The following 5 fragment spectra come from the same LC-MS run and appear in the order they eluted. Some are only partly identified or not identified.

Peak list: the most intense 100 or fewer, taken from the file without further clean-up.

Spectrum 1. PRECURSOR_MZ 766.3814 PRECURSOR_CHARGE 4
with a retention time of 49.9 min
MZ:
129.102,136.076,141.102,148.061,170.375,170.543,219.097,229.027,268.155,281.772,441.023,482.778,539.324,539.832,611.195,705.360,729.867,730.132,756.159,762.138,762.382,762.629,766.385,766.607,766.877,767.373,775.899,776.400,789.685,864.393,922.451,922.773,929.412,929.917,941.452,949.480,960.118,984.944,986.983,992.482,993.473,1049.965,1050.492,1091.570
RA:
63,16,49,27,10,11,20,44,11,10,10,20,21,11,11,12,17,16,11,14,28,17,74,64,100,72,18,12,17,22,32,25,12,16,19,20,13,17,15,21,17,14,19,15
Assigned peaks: y1 148.061, y2 219.097, y7 864.393, y8 992.482, y9 1091.570, y15^2 929.412, y17^2 1049.965, b8^2 482.778, b9^2 539.324, b13^2 775.899, y16-NH3^2 984.944, precursor-NH3^4 762.138, precursor^4 766.385, imm Y 136.076, b13^2 iso1 776.400, y15^2 iso1 929.917
Suggested sequence: KLTGIKH[+57.0215]ELQANC[+57.0215]YEEVKDRC[+57.0215]TLAE
Probability: 20%
Other possibilities: KLTGIK[+57.0215]HELQANC[+57.0215]YEEVKDRC[+57.0215]TLAE (10%); KLTGIKHE[+57.0215]LQANC[+57.0215]YEEVKDRC[+57.0215]TLAE (10%); something else (60%)
The fragments leave the site open.
Observed mass: 3061.496 Da

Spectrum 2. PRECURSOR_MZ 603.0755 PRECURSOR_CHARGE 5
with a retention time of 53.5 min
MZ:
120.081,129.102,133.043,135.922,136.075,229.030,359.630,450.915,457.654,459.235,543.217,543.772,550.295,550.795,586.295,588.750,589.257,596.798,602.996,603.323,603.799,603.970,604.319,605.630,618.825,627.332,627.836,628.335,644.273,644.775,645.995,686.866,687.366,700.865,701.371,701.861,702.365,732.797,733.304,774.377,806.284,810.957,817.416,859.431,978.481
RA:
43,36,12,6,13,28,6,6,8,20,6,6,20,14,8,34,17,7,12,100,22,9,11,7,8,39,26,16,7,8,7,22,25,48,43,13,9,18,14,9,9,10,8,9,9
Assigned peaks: y6 543.217, y12^2 588.750, y14^2 732.797, b9^2 550.295, b11^2 627.332, b12^2 700.865, b13^2 774.377, y13-NH3^2 644.273, b11-NH3^2 618.825, imm F 120.081, imm C(cam) 133.043, b9^2 iso1 550.795, b11^2 iso1 627.836, b11^2 iso2 628.335, y13-NH3^2 iso1 644.775, b12^2 iso1 701.371, y14^2 iso1 733.304
Suggested sequence: KGSC[+57.0215]FHRIIPGFM[+15.9949]C[+57.0215]QGGDFTRHN[+0.9840]GTGG
Probability: 50%
Other possibilities: something else (50%)
Observed mass: 3010.341 Da

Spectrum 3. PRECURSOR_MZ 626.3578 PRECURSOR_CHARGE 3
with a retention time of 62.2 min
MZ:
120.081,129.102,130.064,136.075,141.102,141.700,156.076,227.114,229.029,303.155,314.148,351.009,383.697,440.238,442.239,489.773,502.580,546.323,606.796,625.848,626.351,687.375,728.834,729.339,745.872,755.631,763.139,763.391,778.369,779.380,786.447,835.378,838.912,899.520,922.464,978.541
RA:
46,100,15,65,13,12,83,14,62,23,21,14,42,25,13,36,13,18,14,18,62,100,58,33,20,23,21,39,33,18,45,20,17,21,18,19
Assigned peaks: y7 687.375, y8 786.447, y9 899.520, b6^2 383.697, b7^2 440.238, b8 978.541, b8^2 489.773, b9^2 546.323
Suggested sequence: KSQIH[+57.0215]DIVLVGGSTRIP
Probability: 25%
Other possibilities: KSQIHD[+57.0215]IVLVGGSTRIP (10%); something else (65%)
The fragments leave the site open.
Observed mass: 1876.052 Da

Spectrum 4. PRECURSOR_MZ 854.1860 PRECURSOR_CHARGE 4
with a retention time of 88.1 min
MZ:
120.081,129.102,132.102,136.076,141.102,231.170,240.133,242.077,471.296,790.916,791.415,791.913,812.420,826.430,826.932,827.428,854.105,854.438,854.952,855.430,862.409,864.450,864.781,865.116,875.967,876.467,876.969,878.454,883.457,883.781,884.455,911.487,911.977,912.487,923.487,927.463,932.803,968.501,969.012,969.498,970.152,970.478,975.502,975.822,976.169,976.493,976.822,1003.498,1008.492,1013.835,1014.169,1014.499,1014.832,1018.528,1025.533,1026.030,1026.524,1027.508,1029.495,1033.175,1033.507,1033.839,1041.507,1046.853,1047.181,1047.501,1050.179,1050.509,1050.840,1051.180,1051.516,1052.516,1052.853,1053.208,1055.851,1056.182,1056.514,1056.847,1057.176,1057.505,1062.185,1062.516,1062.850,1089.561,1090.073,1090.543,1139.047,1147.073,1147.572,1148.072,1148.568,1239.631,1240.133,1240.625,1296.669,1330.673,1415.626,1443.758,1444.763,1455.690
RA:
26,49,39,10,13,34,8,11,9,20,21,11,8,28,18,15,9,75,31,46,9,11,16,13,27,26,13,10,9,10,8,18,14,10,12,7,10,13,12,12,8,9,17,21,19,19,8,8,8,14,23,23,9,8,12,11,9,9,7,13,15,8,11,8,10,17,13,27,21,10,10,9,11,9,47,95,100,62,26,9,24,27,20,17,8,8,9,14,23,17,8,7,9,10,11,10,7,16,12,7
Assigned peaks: y1 132.102, y2 231.170, y30^3 1053.208, b4 471.296, b10 1047.501, b13 1330.673, b14 1443.758, b15^2 790.916, b16^2 826.430, b17^2 875.967, b18^2 911.487, b19^2 968.501, b20^2 1025.533, b21^2 1089.561, b22^2 1147.073, b23^2 1239.631, b24^3 864.450, b25^3 883.457, b27^3 975.502, b28^3 1013.835, y20-NH3^2 1090.543, b2-NH3 240.133, b2-H2O^2 120.081, b10-H2O 1029.495, b15^2 iso1 791.415, b15^2 iso2 791.913, b16^2 iso1 826.932, b16^2 iso2 827.428, b24^3 iso1 864.781, b24^3 iso2 865.116, b17^2 iso1 876.467, b17^2 iso2 876.969, b28^3 iso1 1014.169, b28^3 iso2 1014.499, b28^3 iso3 1014.832, b20^2 iso1 1026.030, b20^2 iso2 1026.524, b22^2 iso1 1147.572, b22^2 iso2 1148.072, b22^2 iso3 1148.568, b23^2 iso1 1240.133, b23^2 iso2 1240.625, b14 iso1 1444.763
Suggested sequence: KQTIGNSC[+57.0215]GTIGLIHAVANNQDK[+57.0215]LGFEDGSVL
Probability: 30%
Other possibilities: KQTIGNSC[+57.0215]GTIGLIHAVANNQDKLGFED[+57.0215]GSVL (15%); KQTIGNSC[+57.0215]GTIGLIHAVANNQDKLGFE[+57.0215]DGSVL (15%); KQTIGNSC[+57.0215]GTIGLIHAVANNQD[+57.0215]KLGFEDGSVL (5%); something else (35%)
The fragments leave the site open.
Observed mass: 3412.715 Da

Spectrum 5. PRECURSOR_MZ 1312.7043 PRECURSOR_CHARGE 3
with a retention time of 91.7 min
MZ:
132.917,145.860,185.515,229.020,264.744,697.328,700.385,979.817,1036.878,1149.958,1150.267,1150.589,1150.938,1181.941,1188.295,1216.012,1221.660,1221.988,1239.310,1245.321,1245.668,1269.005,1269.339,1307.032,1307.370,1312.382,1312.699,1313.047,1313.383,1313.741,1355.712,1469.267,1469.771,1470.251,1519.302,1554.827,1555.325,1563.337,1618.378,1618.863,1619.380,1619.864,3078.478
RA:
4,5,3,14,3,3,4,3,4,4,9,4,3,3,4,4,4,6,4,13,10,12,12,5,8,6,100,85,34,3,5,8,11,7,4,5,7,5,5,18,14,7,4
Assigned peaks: y7 700.385, b24^2 1469.267, b27^2 1618.378, b24^2 iso1 1469.771
Suggested sequence: KIHEEEVRELQEQLARQQVHVELDVAKPDLTAAL picked at isotope +1
Probability: 45%
Other possibilities: something else (55%)
Observed mass: 3935.091 Da (M+1 peak)

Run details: The sample under study is from Homo sapiens. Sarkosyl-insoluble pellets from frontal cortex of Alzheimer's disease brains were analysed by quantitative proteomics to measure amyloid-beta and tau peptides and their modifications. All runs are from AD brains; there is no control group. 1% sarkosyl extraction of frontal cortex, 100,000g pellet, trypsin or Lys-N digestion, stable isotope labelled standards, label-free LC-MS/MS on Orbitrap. Sample details: material: frontal cortex; clinical group: Alzheimer's disease. Protease for the digest: Lys-N. For these measurements the instrument was Orbitrap Eclipse and fragmentation was done by HCD.